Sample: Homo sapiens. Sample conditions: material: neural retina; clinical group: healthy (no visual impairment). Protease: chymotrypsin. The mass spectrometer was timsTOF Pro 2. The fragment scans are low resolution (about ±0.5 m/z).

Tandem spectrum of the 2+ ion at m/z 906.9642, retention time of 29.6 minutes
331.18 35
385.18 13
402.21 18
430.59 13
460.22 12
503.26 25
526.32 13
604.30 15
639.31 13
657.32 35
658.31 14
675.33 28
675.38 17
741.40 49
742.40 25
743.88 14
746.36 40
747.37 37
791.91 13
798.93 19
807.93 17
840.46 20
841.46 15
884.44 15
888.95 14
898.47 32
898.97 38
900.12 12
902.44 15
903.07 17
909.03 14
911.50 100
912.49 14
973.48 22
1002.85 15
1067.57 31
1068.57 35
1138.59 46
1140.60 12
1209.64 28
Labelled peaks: 526.32: y5, 741.40: y8 +GSA, 840.46: y9 +V, 911.50: y10 +A, 1067.57: y12 +GV, 1138.59: y13 +A, 1209.64: y14 +A, 331.18: b3 +AQM, 402.21: b4 +A, 503.26: b5 +T, 604.30: b6 +T, 675.33: b7 +A, 746.36: b8 +A, 902.44: b10 +GV, 973.48: b11 +A, 385.18: b4-NH3, 657.32: b7-H2O, 884.44: b10-H2O, 742.40: y8 13C, 912.49: y10 13C
Proposed peptide: AQMATTAAGVAVGSAVGHTL
Assignment confidence: almost certain, 99%
Formula: C76H129N23O26S
Calculated mass: 1811.9200 Da
Mass error: -3.4 ppm
Backbone bonds with an ion: 10 of 19
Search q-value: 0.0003